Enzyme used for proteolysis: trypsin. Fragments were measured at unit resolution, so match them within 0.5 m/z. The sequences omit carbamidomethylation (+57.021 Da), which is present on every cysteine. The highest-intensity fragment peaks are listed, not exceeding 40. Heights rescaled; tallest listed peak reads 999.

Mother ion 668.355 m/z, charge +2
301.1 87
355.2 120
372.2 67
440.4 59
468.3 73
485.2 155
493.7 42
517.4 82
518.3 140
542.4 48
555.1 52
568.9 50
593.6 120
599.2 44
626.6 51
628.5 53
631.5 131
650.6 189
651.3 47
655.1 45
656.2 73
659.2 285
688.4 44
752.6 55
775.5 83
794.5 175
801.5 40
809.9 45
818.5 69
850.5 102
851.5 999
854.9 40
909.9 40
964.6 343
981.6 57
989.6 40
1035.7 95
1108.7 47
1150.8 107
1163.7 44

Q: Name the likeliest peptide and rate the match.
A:
1) ANDALGYIYSIK(+8.01) (secure)

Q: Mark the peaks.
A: b3 301.1 | b4-NH3 355.2 | b4 372.2 | b5-NH3 468.3 | b5 485.2 | y4 518.3 | b6 542.4 | y5 631.5 | p-H2O++ 659.2 | b7-NH3 688.4 | y6 794.5 | b8-NH3 801.5 | b8 818.5 | y7 851.5 | y8 964.6 | b9 981.6 | y9 1035.7 | y10 1150.8 | b11-H2O 1163.7

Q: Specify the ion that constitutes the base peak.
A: m/z 851.5 corresponds to y7, i.e. the last 7 residues (GYIYSIK), charge 1+.